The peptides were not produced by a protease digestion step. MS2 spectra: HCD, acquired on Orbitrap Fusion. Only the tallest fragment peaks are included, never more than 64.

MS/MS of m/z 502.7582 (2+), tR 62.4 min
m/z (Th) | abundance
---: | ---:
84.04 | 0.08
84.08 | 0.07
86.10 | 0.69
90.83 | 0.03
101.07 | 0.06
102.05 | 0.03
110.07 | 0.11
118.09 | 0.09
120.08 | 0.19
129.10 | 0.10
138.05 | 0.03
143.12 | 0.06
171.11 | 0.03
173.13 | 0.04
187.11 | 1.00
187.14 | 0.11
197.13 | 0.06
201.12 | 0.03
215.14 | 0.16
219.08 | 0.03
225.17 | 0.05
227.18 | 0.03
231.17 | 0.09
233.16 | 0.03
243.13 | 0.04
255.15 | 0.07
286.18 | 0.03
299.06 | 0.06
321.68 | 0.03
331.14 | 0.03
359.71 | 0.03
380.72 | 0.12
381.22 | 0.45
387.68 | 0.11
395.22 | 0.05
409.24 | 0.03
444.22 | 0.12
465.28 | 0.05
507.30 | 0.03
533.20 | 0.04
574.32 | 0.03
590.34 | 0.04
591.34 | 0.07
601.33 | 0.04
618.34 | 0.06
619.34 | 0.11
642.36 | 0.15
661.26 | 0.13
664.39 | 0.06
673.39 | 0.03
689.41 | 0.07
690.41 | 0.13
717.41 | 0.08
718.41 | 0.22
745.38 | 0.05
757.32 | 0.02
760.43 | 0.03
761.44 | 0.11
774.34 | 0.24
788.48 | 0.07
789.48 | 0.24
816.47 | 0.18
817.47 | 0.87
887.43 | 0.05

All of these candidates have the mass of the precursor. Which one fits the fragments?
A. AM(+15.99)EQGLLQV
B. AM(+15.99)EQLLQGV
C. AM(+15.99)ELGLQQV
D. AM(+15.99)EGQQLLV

The answer is AM(+15.99)EGQQLLV, option D.

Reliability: 99%
Assignments: 86.10 imm. L/I; 774.34 b7; 661.26 b6; 118.09 y1; 231.17 y2; 84.04 imm. E-H2O; 101.07 imm. Q; 887.43 b8; 533.20 b5; 102.05 imm. E; 219.08 b2; 757.32 b7-NH3